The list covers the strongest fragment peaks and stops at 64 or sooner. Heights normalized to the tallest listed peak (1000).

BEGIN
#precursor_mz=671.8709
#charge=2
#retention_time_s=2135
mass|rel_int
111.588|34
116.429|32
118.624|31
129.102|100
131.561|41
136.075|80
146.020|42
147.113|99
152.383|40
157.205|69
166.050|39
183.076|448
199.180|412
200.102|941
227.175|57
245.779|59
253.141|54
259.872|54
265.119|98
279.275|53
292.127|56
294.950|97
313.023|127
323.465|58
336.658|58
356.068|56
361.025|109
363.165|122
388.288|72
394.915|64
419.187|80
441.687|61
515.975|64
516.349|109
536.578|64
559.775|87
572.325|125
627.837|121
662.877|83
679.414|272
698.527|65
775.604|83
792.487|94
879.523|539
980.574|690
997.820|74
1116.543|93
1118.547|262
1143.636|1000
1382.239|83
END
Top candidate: AQYTSIYGALKK (0.99)
Elemental formula: C62H99N15O18
Calculated mass: 1341.7293 Da
Precursor mass error: -1.5 ppm
Share of listed intensity explained: 66%
Bond coverage: 8 of 11
From protein: Mitoferrin-1 (SLC25A37, Q9NYZ2)
Location: 82-93
Residues the ladder does not order: A1-Q2, G8-A9, L10-K11
Annotation: 129.102 y1-H2O, 136.075 imm(Y), 147.113 y1, 183.076 b2-NH3, 200.102 b2, 265.119 int. YT, 292.127 int. QY, 363.165 b3, 388.288 y3, 516.349 y5, 572.325 y10++, 627.837 y11-NH3++, 662.877 p-H2O++, 679.414 y6, 792.487 y7, 879.523 y8, 980.574 y9, 1143.636 y10

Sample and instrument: Origin (species): Homo sapiens. The peptides come from proteins digested with trypsin. Fragmentation type: HCD.